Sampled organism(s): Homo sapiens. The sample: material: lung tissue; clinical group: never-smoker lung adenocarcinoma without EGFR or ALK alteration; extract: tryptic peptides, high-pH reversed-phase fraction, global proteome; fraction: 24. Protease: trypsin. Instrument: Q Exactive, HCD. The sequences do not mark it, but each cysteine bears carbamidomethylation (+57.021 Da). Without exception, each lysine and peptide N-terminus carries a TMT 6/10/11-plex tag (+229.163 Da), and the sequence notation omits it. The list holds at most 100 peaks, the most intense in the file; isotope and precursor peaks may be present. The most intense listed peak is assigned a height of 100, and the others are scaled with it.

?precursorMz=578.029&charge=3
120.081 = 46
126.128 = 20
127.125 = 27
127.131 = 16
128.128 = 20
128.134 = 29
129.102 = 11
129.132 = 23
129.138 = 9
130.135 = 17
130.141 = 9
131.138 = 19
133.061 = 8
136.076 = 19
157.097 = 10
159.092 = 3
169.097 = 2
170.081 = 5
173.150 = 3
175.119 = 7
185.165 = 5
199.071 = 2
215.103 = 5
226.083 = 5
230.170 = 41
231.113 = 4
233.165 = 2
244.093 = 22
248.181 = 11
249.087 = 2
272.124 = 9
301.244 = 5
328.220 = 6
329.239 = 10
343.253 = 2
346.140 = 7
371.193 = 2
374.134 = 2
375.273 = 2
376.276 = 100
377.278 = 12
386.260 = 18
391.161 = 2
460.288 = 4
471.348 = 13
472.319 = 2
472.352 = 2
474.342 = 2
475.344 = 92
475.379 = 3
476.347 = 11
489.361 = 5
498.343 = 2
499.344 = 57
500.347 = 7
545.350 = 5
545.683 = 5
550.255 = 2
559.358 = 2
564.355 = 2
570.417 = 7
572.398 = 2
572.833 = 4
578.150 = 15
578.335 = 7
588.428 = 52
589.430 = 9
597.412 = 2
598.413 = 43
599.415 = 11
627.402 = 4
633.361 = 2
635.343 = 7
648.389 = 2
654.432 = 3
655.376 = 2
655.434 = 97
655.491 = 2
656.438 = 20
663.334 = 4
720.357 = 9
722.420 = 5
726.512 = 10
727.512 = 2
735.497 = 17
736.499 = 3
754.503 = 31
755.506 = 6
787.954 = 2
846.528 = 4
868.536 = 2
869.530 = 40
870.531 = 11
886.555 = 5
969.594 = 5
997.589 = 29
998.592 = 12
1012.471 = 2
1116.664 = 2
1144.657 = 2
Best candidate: VGLVGVDQFLVK
Confidence: very high
Lower-ranked matches: -
Mods: only the fixed ones
Formula: C76[13C]8H140N16[15N]2O20
Theoretical neutral mass: 1731.0700 Da
Matched intensity: 84%
Cleavages seen: 11 of 11
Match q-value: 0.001
Source protein: Elongation factor 2 (EEF2, P13639)
Protein positions: 470-481
Species: Homo sapiens
Measured neutral mass: 1731.065 Da
Cleavage: one end was not made by the enzyme
Peak labels: 120.081 (immonium F); 126.128 (tag reporter); 127.125 (tag reporter); 127.131 (tag reporter); 128.128 (tag reporter); 128.134 (tag reporter); 129.102 (int VG-CO); 129.132 (tag reporter); 129.138 (tag reporter); 130.135 (tag reporter); 130.141 (tag reporter); 131.138 (tag reporter); 157.097 (int VG); 215.103 (int VD); 230.170 (tag ion); 244.093 (int DQ); 272.124 (int GVD); 301.244 (a1); 329.239 (b1); 371.193 (int VGVD); 376.276 (y1); 377.278 (y1 13C); 386.260 (b2); 391.161 (int DQF); 471.348 (a3); 472.352 (a3 13C); 475.344 (y2); 476.347 (y2 13C); 499.344 (b3); 500.347 (b3 13C); 570.417 (y3-H2O); 588.428 (y3); 589.430 (y3 13C); 598.413 (b4); 599.415 (b4 13C); 655.434 (b5); 656.438 (b5 13C); 726.512 (a6); 727.512 (a6 13C); 735.497 (y4); 736.499 (y4 13C); 754.503 (b6); 755.506 (b6 13C); 846.528 (y5-NH3); 869.530 (b7); 870.531 (b7 13C); 969.594 (a8); 997.589 (b8); 998.592 (b8 13C); 1116.664 (y8-H2O); 1144.657 (b9)